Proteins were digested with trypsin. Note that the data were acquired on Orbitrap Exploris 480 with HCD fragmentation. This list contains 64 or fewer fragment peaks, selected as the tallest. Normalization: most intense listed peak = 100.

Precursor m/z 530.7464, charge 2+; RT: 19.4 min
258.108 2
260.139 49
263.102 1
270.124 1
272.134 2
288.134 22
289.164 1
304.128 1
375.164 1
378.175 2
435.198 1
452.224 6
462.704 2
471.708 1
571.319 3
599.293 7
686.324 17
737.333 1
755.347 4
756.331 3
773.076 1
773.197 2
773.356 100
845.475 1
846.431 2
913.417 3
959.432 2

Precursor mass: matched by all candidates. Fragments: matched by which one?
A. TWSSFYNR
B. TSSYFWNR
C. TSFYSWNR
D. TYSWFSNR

A, that is, TWSSFYNR. Looking at matched b and y ions, we get 8 for A, 2 for B, 2 for C and 2 for D.

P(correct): 99%
Ion assignments: a2 = 260.139; b2-H2O = 270.124; y2-NH3 = 272.134; b2 = 288.134; y2 = 289.164; b3 = 375.164; y6-H2O^2 = 378.175; y3-NH3 = 435.198; y3 = 452.224; y7-NH3^2 = 471.708; y4 = 599.293; y5 = 686.324; y6-H2O = 755.347; y6-NH3 = 756.331; y6 = 773.356; y7 = 959.432